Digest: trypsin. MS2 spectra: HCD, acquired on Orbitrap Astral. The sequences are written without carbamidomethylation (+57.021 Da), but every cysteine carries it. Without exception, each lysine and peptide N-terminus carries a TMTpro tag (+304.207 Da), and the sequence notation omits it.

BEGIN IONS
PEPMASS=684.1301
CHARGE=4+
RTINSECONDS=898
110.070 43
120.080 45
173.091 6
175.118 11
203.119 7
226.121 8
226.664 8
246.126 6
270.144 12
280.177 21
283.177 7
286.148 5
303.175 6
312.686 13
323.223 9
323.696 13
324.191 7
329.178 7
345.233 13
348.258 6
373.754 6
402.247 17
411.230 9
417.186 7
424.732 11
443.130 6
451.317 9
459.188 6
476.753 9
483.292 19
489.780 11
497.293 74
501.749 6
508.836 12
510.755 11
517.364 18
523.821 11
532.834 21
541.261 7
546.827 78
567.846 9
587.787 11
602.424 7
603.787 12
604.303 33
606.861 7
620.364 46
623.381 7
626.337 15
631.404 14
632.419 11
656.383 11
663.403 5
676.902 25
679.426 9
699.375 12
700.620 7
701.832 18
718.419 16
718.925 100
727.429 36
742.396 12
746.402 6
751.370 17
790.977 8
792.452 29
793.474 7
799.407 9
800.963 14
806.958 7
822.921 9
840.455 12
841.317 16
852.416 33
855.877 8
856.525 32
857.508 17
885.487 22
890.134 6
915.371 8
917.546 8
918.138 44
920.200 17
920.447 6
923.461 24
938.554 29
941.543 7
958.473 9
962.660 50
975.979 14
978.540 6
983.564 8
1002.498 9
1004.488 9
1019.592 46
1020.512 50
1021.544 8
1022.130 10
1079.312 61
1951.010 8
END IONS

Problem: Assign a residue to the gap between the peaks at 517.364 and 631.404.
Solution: Spacing 114.040 -> asparagine (N), residue mass 114.043.

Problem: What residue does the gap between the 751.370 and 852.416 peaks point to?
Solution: The gap is 101.046, which matches threonine (T), residue mass 101.048.

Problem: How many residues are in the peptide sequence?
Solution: Length: 21 residues.

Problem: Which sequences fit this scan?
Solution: LVNPQHVFLTFLPATFSDVQR (firm, 99%)

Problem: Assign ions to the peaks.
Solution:
mz,ion
110.070,imm(H)
120.080,imm(F)
173.091,AT internal
175.118,y1
270.144,PAT internal
286.148,y2-NH3
303.175,y2
402.247,y3
497.293,b6 2+
501.749,y9-H2O 2+
510.755,y9 2+
517.364,b2
546.827,b7 2+
604.303,y5
620.364,b8 2+
631.404,b3
676.902,b9 2+
718.419,b10-H2O 2+
718.925,b10-NH3 2+
727.429,b10 2+
751.370,y6
792.452,b11-NH3 2+
800.963,b11 2+
852.416,y7
856.525,b5
857.508,b12 2+
923.461,y8
941.543,b14 2+
983.564,b15-NH3 2+
1002.498,y9-H2O
1020.512,y9

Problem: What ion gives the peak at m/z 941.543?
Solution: What appears at m/z 941.543 is b14 2+, namely the first 14 residues (LVNPQHVFLTFLPA), charge 2+.